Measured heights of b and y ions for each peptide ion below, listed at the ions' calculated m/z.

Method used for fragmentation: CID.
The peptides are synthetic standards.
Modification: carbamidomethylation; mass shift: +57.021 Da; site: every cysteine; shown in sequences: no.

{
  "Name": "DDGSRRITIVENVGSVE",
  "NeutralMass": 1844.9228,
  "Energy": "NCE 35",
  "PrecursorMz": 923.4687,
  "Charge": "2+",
  "ms2": [[288.083, 0.2, "b3"], [375.115, 0.3, "b4"], [391.182, 0.3, "y4"], [451.228, 0.3, "b8^2"], [490.251, 1.1, "y5"], [507.770, 0.4, "b9^2"], [531.216, 0.9, "b5"], [557.304, 1.5, "b10^2"], [604.294, 2.2, "y6"], [621.826, 4.4, "b11^2"], [658.364, 1.1, "y12^2"], [678.847, 4.7, "b12^2"], [687.317, 5.3, "b6"], [728.381, 3.8, "b13^2"], [733.336, 1.4, "y7"], [736.415, 3.5, "y13^2"], [756.892, 3.9, "b14^2"], [779.931, 1.8, "y14^2"], [800.401, 8.2, "b7"], [800.408, 8.2, "b15^2"], [808.442, 100.0, "y15^2"], [832.405, 3.5, "y8"], [849.942, 17.9, "b16^2"], [865.955, 47.8, "y16^2"], [901.449, 12.6, "b8"], [945.489, 0.6, "y9"], [1014.533, 5.8, "b9"], [1046.536, 1.8, "y10"], [1113.601, 1.6, "b10"], [1159.620, 2.1, "y11"], [1242.644, 1.7, "b11"], [1315.722, 2.0, "y12"], [1356.687, 0.6, "b12"], [1455.755, 0.6, "b13"], [1471.823, 0.7, "y13"], [1512.776, 0.4, "b14"], [1599.808, 0.1, "b15"], [1615.876, 0.2, "y15"]]
}

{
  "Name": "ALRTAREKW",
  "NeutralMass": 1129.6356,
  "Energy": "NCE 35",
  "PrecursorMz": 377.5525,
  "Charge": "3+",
  "ms2": [[167.100, 0.2, "y2^2"], [171.118, 0.3, "b3^2"], [185.128, 1.2, "b2"], [205.097, 9.6, "y1"], [257.161, 0.3, "b5^2"], [309.672, 1.8, "y4^2"], [333.192, 3.4, "y2"], [335.211, 6.4, "b6^2"], [341.230, 2.6, "b3"], [345.190, 1.5, "y5^2"], [395.714, 1.4, "y6^2"], [399.733, 17.6, "b7^2"], [442.277, 2.1, "b4"], [462.235, 0.9, "y3"], [463.780, 100.0, "b8^2"], [513.314, 1.7, "b5"], [530.307, 4.6, "y8^2"], [618.336, 0.2, "y4"], [669.415, 0.3, "b6"], [689.373, 0.1, "y5"], [790.421, 0.1, "y6"]]
}

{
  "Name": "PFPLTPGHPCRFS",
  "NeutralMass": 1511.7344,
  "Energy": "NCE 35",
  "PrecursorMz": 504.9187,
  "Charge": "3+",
  "ms2": [[205.113, 0.1, "y3^2"], [245.128, 9.4, "b2"], [253.118, 0.1, "y2"], [285.129, 0.1, "y4^2"], [333.655, 0.8, "y5^2"], [342.181, 0.3, "b3"], [402.185, 0.2, "y6^2"], [409.219, 0.2, "y3"], [455.265, 0.7, "b4"], [472.753, 2.8, "b9^2"], [479.222, 2.8, "y8^2"], [529.745, 2.3, "y9^2"], [552.768, 0.1, "b10^2"], [556.313, 0.1, "b5"], [569.250, 0.2, "y4"], [586.287, 1.5, "y10^2"], [630.819, 0.1, "b11^2"], [634.814, 100.0, "y11^2"], [653.366, 0.2, "b6"], [666.303, 1.2, "y5"], [708.348, 2.0, "y12^2"], [710.387, 0.1, "b7"], [803.362, 0.1, "y6"], [847.446, 0.1, "b8"], [860.383, 0.1, "y7"], [957.436, 0.9, "y8"], [1058.484, 0.2, "y9"]]
}

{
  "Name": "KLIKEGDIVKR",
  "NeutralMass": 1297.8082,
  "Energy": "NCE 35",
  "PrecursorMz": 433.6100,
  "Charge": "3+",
  "ms2": [[152.111, 0.1, "y2^2"], [175.119, 6.7, "y1"], [201.645, 1.0, "y3^2"], [242.186, 2.7, "b2"], [258.187, 22.1, "y4^2"], [303.214, 6.3, "y2"], [306.708, 0.3, "b5^2"], [315.700, 0.7, "y5^2"], [335.218, 0.7, "b6^2"], [344.211, 13.5, "y6^2"], [355.270, 3.2, "b3"], [392.732, 3.6, "b7^2"], [402.282, 12.3, "y3"], [408.732, 4.4, "y7^2"], [449.274, 0.9, "b8^2"], [472.780, 23.1, "y8^2"], [483.365, 1.3, "b4"], [498.808, 0.6, "b9^2"], [515.366, 8.0, "y4"], [529.322, 56.7, "y9^2"], [562.856, 2.7, "b10^2"], [585.864, 100.0, "y10^2"], [612.408, 1.3, "b5"], [630.393, 1.2, "y5"], [669.429, 0.5, "b6"], [687.415, 4.4, "y6"], [784.456, 3.3, "b7"], [816.457, 5.8, "y7"], [897.540, 0.4, "b8"], [944.552, 1.4, "y8"], [996.609, 1.7, "b9"]]
}

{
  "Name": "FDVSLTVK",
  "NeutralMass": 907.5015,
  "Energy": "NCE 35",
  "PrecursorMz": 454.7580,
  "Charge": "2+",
  "ms2": [[147.113, 3.0, "y1"], [246.181, 2.7, "y2"], [263.103, 43.6, "b2"], [274.176, 0.1, "y5^2"], [323.710, 1.2, "y6^2"], [347.229, 30.4, "y3"], [362.171, 10.7, "b3"], [381.224, 0.1, "y7^2"], [449.203, 1.7, "b4"], [460.313, 6.1, "y4"], [547.345, 40.0, "y5"], [562.287, 13.1, "b5"], [646.413, 100.0, "y6"], [663.335, 1.4, "b6"], [761.440, 15.9, "y7"], [762.403, 9.5, "b7"]]
}

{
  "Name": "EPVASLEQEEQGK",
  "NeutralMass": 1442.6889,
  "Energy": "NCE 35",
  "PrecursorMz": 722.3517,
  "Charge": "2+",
  "ms2": [[204.134, 2.5, "y2"], [227.103, 0.2, "b2"], [326.171, 0.9, "b3"], [332.193, 12.7, "y3"], [397.208, 2.9, "b4"], [424.193, 0.2, "y7^2"], [461.235, 26.9, "y4"], [480.735, 2.1, "y8^2"], [484.240, 2.4, "b5"], [524.251, 3.9, "y9^2"], [559.770, 40.5, "y10^2"], [590.278, 37.0, "y5"], [597.324, 4.1, "b6"], [609.304, 15.6, "y11^2"], [657.830, 7.6, "y12^2"], [718.337, 0.3, "y6"], [847.379, 100.0, "y7"], [854.425, 1.7, "b8"], [960.463, 63.8, "y8"], [983.468, 2.9, "b9"], [1047.495, 90.6, "y9"], [1112.511, 5.3, "b10"], [1118.532, 34.4, "y10"], [1217.601, 3.4, "y11"], [1240.569, 4.9, "b11"], [1297.591, 0.9, "b12"]]
}

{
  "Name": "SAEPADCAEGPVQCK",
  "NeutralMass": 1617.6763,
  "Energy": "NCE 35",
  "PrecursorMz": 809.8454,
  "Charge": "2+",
  "ms2": [[288.119, 0.3, "b3"], [307.143, 1.3, "y2"], [385.172, 0.4, "b4"], [435.202, 3.5, "y3"], [456.209, 3.6, "b5"], [534.270, 0.3, "y4"], [571.236, 2.9, "b6"], [617.763, 1.6, "y11^2"], [631.323, 5.9, "y5"], [666.290, 100.0, "y12^2"], [688.345, 10.3, "y6"], [730.811, 10.3, "y13^2"], [731.266, 11.0, "b7"], [766.329, 10.7, "y14^2"], [802.304, 17.3, "b8"], [817.387, 2.3, "y7"], [888.424, 1.7, "y8"], [931.346, 11.8, "b9"], [988.368, 2.9, "b10"], [1048.455, 5.9, "y9"], [1163.482, 10.2, "y10"], [1184.489, 7.9, "b12"], [1312.547, 1.6, "b13"], [1331.572, 5.6, "y12"], [1472.578, 2.1, "b14"]]
}

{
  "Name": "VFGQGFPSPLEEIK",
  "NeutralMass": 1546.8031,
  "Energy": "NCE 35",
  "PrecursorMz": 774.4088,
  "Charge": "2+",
  "ms2": [[247.144, 1.5, "b2"], [260.197, 1.1, "y2"], [304.166, 2.1, "b3"], [389.239, 1.8, "y3"], [408.229, 0.1, "y7^2"], [432.224, 3.4, "b4"], [456.755, 0.8, "y8^2"], [489.246, 2.2, "b5"], [518.282, 3.1, "y4"], [530.290, 0.5, "y9^2"], [622.830, 3.1, "y11^2"], [631.366, 0.6, "y5"], [636.314, 18.6, "b6"], [651.340, 12.0, "y12^2"], [724.875, 4.9, "y13^2"], [728.419, 18.0, "y6"], [733.367, 0.6, "b7"], [815.451, 2.3, "y7"], [820.399, 4.6, "b8"], [912.504, 100.0, "y8"], [917.452, 0.3, "b9"], [1030.536, 2.9, "b10"], [1059.572, 10.5, "y9"], [1116.594, 23.1, "y10"], [1159.578, 3.0, "b11"], [1244.652, 0.8, "y11"], [1288.621, 3.0, "b12"], [1301.674, 7.3, "y12"], [1401.705, 3.5, "b13"], [1448.742, 0.1, "y13"]]
}